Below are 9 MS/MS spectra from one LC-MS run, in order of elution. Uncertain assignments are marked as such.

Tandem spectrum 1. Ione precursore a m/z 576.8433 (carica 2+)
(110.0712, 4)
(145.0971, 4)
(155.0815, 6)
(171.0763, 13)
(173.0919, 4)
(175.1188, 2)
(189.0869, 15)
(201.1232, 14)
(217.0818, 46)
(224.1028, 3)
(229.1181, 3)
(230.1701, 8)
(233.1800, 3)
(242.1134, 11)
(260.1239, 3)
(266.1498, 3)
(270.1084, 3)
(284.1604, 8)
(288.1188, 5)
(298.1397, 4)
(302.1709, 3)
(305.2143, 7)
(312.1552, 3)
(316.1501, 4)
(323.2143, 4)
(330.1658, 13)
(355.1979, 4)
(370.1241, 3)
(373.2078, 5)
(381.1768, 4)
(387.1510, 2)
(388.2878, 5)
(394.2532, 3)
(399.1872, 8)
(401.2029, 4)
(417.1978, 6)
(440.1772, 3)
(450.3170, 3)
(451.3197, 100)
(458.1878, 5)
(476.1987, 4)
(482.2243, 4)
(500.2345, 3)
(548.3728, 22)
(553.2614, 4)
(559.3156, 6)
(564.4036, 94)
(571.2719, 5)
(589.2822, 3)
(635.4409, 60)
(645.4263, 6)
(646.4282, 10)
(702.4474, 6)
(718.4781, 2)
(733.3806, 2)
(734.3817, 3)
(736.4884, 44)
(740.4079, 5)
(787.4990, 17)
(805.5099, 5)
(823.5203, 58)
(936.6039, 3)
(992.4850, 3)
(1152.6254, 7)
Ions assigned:
* 145.0971 = TA-28 internal
* 155.0815 = TA-18 internal
* 173.0919 = TA internal
* 189.0869 = a2
* 201.1232 = IS internal
* 217.0818 = b2
* 229.1181 = DI internal
* 242.1134 = STA-18 internal
* 260.1239 = STA internal
* 298.1397 = DIS-18 internal
* 302.1709 = a3
* 305.2143 = cleaved tag
* 312.1552 = b3-18
* 316.1501 = DIS internal
* 330.1658 = b3
* 373.2078 = ISTA internal
* 399.1872 = b4-18
* 417.1978 = b4
* 451.3197 = y1
* 500.2345 = b5-18
* 564.4036 = y2
* 571.2719 = b6-18
* 589.2822 = b6
* 635.4409 = y3
* 718.4781 = y4-18
* 736.4884 = y4
* 805.5099 = y5-18
* 823.5203 = y5
* 936.6039 = y6
Ranked matches:
  TDISTALK(+304.21), probability 0.99
Residues the ladder does not order: T1-D2

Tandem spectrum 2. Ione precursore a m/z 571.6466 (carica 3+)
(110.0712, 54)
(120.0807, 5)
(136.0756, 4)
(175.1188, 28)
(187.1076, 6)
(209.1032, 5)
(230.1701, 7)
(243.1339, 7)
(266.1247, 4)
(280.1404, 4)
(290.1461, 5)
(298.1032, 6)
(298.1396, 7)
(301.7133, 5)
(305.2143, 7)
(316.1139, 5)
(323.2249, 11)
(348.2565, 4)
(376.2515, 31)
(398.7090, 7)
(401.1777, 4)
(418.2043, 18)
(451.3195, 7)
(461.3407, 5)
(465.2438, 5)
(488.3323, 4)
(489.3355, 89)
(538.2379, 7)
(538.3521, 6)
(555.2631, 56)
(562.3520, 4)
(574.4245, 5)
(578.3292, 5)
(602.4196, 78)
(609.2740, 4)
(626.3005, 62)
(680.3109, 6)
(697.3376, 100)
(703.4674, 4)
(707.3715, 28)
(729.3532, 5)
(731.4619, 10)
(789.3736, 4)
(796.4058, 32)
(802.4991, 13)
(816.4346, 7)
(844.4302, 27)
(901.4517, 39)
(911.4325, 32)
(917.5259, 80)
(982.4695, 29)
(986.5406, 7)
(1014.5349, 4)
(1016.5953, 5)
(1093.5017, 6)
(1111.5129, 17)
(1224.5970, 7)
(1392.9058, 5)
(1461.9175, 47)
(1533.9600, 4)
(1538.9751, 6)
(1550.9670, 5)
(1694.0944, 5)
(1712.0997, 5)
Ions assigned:
* 110.0712 = immonium H
* 175.1188 = y1
* 209.1032 = AH internal
* 243.1339 = LE internal
* 266.1247 = HQ internal
* 280.1404 = AAH internal
* 290.1461 = y2
* 298.1032 = EAD-18 internal
* 305.2143 = cleaved tag
* 316.1139 = EAD internal
* 348.2565 = a1
* 376.2515 = b1
* 398.7090 = y7(2+)
* 401.1777 = y3-17
* 418.2043 = y3
* 461.3407 = a2
* 489.3355 = b2
* 538.2379 = y4-17
* 555.2631 = y4
* 574.4245 = a3
* 602.4196 = b3
* 609.2740 = y5-17
* 626.3005 = y5
* 680.3109 = y6-17
* 697.3376 = y6
* 703.4674 = a4
* 731.4619 = b4
* 796.4058 = y7
* 802.4991 = b5
* 911.4325 = y8
* 917.5259 = b6
* 982.4695 = y9
* 1016.5953 = b7
* 1093.5017 = y10-18
* 1111.5129 = y10
* 1224.5970 = y11
Ranked matches:
  (+304.21)-ALLEADVAAHQDR, probability 0.99
Residues the ladder does not order: none

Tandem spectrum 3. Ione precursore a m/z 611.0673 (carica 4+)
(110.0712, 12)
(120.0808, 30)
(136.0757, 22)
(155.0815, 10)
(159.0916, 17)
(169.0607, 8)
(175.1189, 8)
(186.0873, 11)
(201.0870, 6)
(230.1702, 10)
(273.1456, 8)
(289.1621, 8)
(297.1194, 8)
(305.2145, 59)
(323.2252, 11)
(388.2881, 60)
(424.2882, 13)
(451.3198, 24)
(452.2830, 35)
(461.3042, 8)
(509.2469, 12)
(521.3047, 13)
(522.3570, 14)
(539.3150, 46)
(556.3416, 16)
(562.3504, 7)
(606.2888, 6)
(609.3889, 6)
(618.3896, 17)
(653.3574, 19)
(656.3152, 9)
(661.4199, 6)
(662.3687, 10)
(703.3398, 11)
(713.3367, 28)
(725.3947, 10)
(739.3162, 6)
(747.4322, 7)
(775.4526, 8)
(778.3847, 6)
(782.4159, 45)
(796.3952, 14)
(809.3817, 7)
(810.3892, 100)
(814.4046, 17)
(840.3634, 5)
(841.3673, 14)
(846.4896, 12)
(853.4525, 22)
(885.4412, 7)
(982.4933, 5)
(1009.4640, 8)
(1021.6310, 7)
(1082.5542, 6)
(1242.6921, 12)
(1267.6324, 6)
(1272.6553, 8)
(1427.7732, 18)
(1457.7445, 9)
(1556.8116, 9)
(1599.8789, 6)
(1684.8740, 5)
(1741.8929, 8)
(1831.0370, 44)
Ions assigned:
* 120.0808 = immonium F
* 136.0757 = immonium Y
* 155.0815 = PG internal
* 159.0916 = immonium W
* 175.1189 = y1
* 186.0873 = GQ internal
* 201.0870 = AE internal
* 289.1621 = y3
* 305.2145 = cleaved tag
* 424.2882 = a1
* 452.2830 = b1
* 509.2469 = y5
* 521.3047 = b2-18
* 539.3150 = b2
* 618.3896 = GQK(+304.21) internal
* 656.3152 = y6
* 713.3367 = y7
* 747.4322 = EGQK(+304.21) internal
* 796.3952 = b4-18
* 810.3892 = y8
* 814.4046 = b4
* 885.4412 = b5
* 1242.6921 = y9
* 1427.7732 = y11
* 1556.8116 = y12
* 1684.8740 = y14
Ranked matches:
  (+304.21)-FSW(+31.99)GAEGQK(+304.21)PGFGYGGR, probability 0.50

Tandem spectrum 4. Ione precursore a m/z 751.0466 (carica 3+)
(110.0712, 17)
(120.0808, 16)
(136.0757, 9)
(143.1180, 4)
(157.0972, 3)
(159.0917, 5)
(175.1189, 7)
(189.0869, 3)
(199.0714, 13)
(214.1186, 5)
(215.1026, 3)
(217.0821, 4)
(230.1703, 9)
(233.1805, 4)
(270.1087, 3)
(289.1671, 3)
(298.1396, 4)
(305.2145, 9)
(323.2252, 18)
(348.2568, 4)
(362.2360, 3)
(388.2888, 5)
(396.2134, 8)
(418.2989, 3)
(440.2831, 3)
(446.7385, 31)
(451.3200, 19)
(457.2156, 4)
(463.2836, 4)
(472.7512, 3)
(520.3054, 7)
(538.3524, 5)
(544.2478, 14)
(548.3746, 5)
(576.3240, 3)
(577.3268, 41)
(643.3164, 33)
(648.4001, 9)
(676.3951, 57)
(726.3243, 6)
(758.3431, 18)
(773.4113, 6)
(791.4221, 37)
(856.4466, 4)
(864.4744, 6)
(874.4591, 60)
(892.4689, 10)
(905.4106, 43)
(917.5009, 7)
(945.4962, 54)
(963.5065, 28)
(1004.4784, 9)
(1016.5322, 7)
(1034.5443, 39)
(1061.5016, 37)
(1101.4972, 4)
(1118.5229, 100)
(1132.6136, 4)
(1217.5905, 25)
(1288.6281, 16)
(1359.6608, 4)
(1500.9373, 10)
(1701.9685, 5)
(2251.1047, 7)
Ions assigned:
* 120.0808 = immonium F
* 157.0972 = GV internal
* 175.1189 = y1
* 189.0869 = DT-28 internal
* 199.0714 = DT-18 internal
* 214.1186 = GGV internal
* 215.1026 = VD internal
* 217.0821 = DT internal
* 305.2145 = cleaved tag
* 362.2360 = b1
* 457.2156 = y4
* 463.2836 = b2
* 520.3054 = b3
* 544.2478 = y5
* 577.3268 = b4
* 643.3164 = y6
* 648.4001 = a5
* 676.3951 = b5
* 758.3431 = y7
* 773.4113 = b6-18
* 791.4221 = b6
* 864.4744 = a7
* 874.4591 = b7-18
* 892.4689 = b7
* 905.4106 = y8
* 945.4962 = b8-18
* 963.5065 = b8
* 1004.4784 = y9
* 1016.5322 = b9-18
* 1034.5443 = b9
* 1061.5016 = y10
* 1101.4972 = y11-17
* 1118.5229 = y11
* 1217.5905 = y12
* 1288.6281 = y13
* 1359.6608 = y14
Ranked matches:
  (+304.21)-GTGGVDTAAVGGVFDVSNAD(-18.01)R, probability 0.70
  (+304.21)-GTGGVDTAAVGGVFDVS(-18.01)NADR, probability 0.15
These differ only in where the modification sits.

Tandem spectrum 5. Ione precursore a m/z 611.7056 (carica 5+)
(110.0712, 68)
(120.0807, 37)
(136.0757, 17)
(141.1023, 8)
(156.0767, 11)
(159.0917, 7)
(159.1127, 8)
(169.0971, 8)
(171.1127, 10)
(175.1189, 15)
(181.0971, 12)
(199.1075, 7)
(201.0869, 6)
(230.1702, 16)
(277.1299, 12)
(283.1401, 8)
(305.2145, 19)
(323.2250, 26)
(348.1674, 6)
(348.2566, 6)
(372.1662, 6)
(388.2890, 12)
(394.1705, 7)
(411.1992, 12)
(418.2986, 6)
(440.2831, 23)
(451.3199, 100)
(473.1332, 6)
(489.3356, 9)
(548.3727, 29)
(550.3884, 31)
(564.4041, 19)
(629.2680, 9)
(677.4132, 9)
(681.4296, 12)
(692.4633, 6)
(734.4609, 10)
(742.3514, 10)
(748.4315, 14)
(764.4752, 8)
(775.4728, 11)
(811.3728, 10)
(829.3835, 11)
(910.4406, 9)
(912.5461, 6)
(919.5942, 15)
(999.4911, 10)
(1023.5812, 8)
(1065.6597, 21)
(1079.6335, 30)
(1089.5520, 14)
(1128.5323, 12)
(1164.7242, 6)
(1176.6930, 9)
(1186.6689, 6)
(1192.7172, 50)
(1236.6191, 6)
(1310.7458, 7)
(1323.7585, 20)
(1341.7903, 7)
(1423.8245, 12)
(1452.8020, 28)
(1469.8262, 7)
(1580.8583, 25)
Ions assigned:
* 110.0712 = immonium H
* 120.0807 = immonium F
* 136.0757 = immonium Y
* 283.1401 = PAN internal
* 305.2145 = cleaved tag
* 372.1662 = b3
* 411.1992 = PANQ internal
* 451.3199 = y1
* 550.3884 = y2
* 629.2680 = b5
* 681.4296 = y3
* 742.3514 = b6
* 811.3728 = b7-18
* 829.3835 = b7
* 910.4406 = b8-18
* 999.4911 = b9
* 1128.5323 = b10
Ranked matches:
  AYHEQLSVAEITNAC(+57.02)FEPANQMVK(+304.21), probability 0.90
Residues the ladder does not order: A1-H3, E4-Q5, V8-A9, I11-Q21

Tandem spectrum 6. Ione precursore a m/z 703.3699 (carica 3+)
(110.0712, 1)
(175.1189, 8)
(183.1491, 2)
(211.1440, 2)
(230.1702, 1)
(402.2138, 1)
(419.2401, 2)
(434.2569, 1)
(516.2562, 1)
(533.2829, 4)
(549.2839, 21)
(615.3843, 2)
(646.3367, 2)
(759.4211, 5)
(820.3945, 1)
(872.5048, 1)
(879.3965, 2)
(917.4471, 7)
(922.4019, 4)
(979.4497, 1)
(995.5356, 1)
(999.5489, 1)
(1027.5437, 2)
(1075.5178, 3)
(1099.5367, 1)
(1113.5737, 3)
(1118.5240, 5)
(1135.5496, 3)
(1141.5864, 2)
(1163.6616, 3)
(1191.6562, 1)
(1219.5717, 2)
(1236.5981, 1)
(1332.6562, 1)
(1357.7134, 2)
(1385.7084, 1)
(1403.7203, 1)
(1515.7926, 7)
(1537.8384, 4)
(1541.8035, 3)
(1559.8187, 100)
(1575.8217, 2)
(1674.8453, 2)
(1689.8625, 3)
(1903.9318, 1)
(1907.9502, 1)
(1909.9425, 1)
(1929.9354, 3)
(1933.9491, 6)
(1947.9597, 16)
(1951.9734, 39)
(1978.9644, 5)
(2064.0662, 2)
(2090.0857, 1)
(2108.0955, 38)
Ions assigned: nothing assigned
Ranked matches: no reliable match

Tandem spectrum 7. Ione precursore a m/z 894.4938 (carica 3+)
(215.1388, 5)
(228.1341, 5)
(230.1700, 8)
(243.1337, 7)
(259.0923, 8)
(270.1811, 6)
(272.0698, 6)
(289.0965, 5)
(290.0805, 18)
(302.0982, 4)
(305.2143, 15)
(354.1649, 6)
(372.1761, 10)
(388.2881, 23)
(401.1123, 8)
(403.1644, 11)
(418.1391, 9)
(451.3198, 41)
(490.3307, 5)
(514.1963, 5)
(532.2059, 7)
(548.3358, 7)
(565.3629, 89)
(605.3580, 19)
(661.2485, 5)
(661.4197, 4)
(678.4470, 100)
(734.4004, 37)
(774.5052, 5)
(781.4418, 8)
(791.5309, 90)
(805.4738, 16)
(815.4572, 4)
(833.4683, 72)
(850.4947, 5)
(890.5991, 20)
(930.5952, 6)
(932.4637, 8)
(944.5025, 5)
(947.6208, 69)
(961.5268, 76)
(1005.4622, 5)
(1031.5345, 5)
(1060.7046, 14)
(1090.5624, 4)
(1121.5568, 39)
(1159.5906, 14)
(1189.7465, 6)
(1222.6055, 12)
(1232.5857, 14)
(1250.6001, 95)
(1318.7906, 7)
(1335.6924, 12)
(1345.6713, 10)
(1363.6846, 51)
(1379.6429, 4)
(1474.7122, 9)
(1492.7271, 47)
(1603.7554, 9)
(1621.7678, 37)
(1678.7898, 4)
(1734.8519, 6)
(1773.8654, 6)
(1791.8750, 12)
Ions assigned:
* 215.1388 = EI-28 internal
* 228.1341 = VQ internal
* 243.1337 = EI internal
* 259.0923 = EE internal
* 270.1811 = LGV internal
* 272.0698 = C(+57.02)E-18 internal
* 289.0965 = QC(+57.02) internal
* 290.0805 = C(+57.02)E internal
* 302.0982 = GDE internal
* 305.2143 = cleaved tag
* 354.1649 = EIE-18 internal
* 372.1761 = EIE internal
* 403.1644 = C(+57.02)EI internal
* 418.1391 = QC(+57.02)E internal
* 451.3198 = y1
* 490.3307 = b2
* 532.2059 = C(+57.02)EIE internal
* 548.3358 = y2-17
* 565.3629 = y2
* 605.3580 = b3
* 661.4197 = y3-17
* 678.4470 = y3
* 734.4004 = b4
* 774.5052 = y4-17
* 791.5309 = y4
* 805.4738 = a5
* 815.4572 = b5-18
* 833.4683 = b5
* 890.5991 = y5
* 930.5952 = y6-17
* 944.5025 = b6-17
* 947.6208 = y6
* 961.5268 = b6
* 1060.7046 = y7
* 1121.5568 = b7
* 1189.7465 = y8
* 1222.6055 = a8
* 1232.5857 = b8-18
* 1250.6001 = b8
* 1318.7906 = y9
* 1335.6924 = a9
* 1345.6713 = b9-18
* 1363.6846 = b9
* 1474.7122 = b10-18
* 1492.7271 = b10
* 1603.7554 = b11-18
* 1621.7678 = b11
* 1734.8519 = b12
* 1773.8654 = b13-18
* 1791.8750 = b13
Ranked matches:
  (+304.21)-KGDEVQC(+57.02)EIEELGVIINK(+304.21), probability 0.75
  K(+304.21)GDEVQC(+57.02)EIEELGVIINK(+304.21), probability 0.25
These differ only in where the modification sits.

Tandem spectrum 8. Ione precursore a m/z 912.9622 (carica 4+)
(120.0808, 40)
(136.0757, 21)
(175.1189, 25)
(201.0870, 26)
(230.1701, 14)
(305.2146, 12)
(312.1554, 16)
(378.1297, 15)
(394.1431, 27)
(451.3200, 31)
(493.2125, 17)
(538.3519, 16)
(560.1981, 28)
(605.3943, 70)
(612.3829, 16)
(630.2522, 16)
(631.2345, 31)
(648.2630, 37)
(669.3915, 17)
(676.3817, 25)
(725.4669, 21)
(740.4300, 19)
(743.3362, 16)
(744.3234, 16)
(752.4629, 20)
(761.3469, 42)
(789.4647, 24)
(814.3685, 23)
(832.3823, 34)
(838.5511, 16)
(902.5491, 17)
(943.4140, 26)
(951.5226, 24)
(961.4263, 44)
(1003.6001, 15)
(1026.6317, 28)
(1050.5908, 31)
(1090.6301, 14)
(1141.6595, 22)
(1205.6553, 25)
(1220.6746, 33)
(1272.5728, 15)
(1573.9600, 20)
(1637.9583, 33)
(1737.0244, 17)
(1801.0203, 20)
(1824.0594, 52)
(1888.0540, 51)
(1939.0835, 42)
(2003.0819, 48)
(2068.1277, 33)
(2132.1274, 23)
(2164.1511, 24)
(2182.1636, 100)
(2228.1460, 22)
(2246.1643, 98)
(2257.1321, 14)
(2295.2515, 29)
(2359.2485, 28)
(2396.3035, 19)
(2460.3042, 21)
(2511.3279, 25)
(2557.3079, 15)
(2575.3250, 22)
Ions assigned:
* 120.0808 = immonium F
* 136.0757 = immonium Y
* 175.1189 = y1
* 201.0870 = AE internal
* 305.2146 = cleaved tag
* 378.1297 = FDD internal
* 560.1981 = b5-17
* 612.3829 = y5-64
* 630.2522 = b6-18
* 631.2345 = b6-17
* 648.2630 = b6
* 676.3817 = y5
* 725.4669 = y6-64
* 743.3362 = b7-18
* 744.3234 = b7-17
* 761.3469 = b7
* 789.4647 = y6
* 814.3685 = b8-18
* 832.3823 = b8
* 838.5511 = y7-64
* 902.5491 = y7
* 943.4140 = b9-18
* 961.4263 = b9
* 1003.6001 = y8
* 1026.6317 = y9-64
* 1090.6301 = y9
* 1141.6595 = y10-64
* 1205.6553 = y10
* 1272.5728 = b12-18
* 1573.9600 = y11-64
* 1637.9583 = y11
* 1737.0244 = y12-64
* 1801.0203 = y12
* 1824.0594 = y13-64
* 1888.0540 = y13
* 1939.0835 = y14-64
* 2003.0819 = y14
* 2068.1277 = y15-64
* 2132.1274 = y15
* 2182.1636 = y16-64
* 2228.1460 = y16-18
* 2246.1643 = y16
* 2295.2515 = y17-64
* 2359.2485 = y17
* 2396.3035 = y18-64
* 2460.3042 = y18
* 2511.3279 = y19-64
* 2557.3079 = y19-18
* 2575.3250 = y19
Ranked matches:
  QAFDDAIAELDTLNEDSYK(+304.21)DSTLIM(+15.99)QLLR, probability 0.99
Residues the ladder does not order: Q1-A6, M25-L28

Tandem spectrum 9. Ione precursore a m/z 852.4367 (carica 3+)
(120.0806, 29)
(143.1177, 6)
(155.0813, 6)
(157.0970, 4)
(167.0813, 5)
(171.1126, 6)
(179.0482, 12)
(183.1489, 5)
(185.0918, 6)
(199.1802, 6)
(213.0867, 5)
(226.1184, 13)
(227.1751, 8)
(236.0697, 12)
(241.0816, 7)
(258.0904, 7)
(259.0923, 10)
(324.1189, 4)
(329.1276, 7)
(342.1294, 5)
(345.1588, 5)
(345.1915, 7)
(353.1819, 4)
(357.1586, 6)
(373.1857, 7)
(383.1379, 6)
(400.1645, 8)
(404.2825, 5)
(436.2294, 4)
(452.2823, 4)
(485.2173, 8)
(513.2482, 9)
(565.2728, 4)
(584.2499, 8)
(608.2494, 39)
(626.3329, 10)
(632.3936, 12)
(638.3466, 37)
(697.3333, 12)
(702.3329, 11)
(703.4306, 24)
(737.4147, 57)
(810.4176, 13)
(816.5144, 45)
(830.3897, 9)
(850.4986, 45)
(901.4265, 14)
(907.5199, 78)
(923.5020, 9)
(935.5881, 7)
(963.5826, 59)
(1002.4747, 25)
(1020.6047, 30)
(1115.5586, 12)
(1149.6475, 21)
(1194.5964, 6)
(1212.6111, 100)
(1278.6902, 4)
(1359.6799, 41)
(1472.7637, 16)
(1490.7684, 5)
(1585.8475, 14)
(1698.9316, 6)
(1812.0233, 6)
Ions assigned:
* 120.0806 = immonium F
* 179.0482 = y1
* 226.1184 = PGA internal
* 236.0697 = y2
* 357.1586 = PC(+57.02)V internal
* 373.1857 = PGAF internal
* 383.1379 = y3
* 404.2825 = b1
* 485.2173 = PC(+57.02)VQ internal
* 608.2494 = y6
* 632.3936 = b3
* 703.4306 = b4
* 816.5144 = b5
* 935.5881 = a6
* 963.5826 = b6
Ranked matches:
  (+304.21)-VLDALFPC(+57.02)VQGGTTAIPGAFGC(+57.02), probability 0.90
Residues the ladder does not order: L2-D3, P7-I16, P17-A19

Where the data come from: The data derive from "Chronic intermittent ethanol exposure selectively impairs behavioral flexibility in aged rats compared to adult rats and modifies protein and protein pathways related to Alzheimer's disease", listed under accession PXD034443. The sample was prepared from Rattus norvegicus. Experimental condition: material: hippocampus; time: young adult (8 weeks old at start); tmt mix: ethanol gavage and water gavage rats; fraction: 18. The protease used was trypsin. Acquisition was done on Q Exactive HF.